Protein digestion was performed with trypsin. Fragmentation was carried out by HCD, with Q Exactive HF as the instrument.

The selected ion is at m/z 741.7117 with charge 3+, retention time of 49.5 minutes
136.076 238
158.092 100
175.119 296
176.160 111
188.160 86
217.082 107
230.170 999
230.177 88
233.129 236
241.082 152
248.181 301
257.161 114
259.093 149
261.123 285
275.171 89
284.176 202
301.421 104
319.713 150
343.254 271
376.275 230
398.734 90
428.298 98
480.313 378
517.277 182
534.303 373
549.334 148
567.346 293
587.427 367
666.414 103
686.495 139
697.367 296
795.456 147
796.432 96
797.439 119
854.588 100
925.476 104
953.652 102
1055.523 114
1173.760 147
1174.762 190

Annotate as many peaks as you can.
y_1 +R 175.119
y_4 +PYV 534.303
y_5 +Y 697.367
y_6 +V 796.432
y_7 +E 925.476
b_1 +(+229.16)-L 343.254
b_2 +H 480.313
b_3 +S 567.346
b_3++ 284.176
b_4 +V 666.414
b_5 +E 795.456
y_1-NH3 158.092
y_2-NH3 257.161
y_4-NH3 517.277
b_3-H2O 549.334
b_3-H2O++ 275.171
int. SE 217.082
int. YP-CO 233.129
int. EE-H2O 241.082
int. EE 259.093
int. YP 261.123
imm. Y 136.076
whole tag 230.170

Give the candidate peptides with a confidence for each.
(+229.16)-LHSVEASSEEEVYPYVR
Match confidence: confident, 99%

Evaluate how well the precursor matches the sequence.
A theoretical m/z of 741.7092 puts the error at +3.3 ppm.